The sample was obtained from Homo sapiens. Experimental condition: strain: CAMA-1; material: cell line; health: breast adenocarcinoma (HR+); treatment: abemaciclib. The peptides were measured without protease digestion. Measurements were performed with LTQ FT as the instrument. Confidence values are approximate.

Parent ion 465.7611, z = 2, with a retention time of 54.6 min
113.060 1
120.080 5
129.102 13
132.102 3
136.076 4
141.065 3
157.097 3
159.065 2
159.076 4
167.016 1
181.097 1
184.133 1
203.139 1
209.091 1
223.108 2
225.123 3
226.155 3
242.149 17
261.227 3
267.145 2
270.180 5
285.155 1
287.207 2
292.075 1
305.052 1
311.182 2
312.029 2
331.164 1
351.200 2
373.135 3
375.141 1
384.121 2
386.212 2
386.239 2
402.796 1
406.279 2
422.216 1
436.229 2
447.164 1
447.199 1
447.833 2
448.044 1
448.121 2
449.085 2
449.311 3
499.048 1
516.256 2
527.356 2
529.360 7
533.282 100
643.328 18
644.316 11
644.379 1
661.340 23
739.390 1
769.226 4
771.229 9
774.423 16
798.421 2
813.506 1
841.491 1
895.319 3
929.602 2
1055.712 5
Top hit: GVIQPGRGF
P(correct): 99%
Modified residues: none
Error: -0.7 ppm
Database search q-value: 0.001
Organism: Homo sapiens
Order not fixed by the main ion series: G1-V2, G6-R7, G8-F9
Explained peaks: 223.108 is y2, 436.229 is y4, 533.282 is y5, 267.145 is y5^2, 661.340 is y6, 774.423 is y7, 157.097 is b2, 270.180 is b3, 516.256 is y5-NH3, 644.316 is y6-NH3, 129.102 is a2, 242.149 is int. IQ, 311.182 is int. PGR, 120.080 is immonium F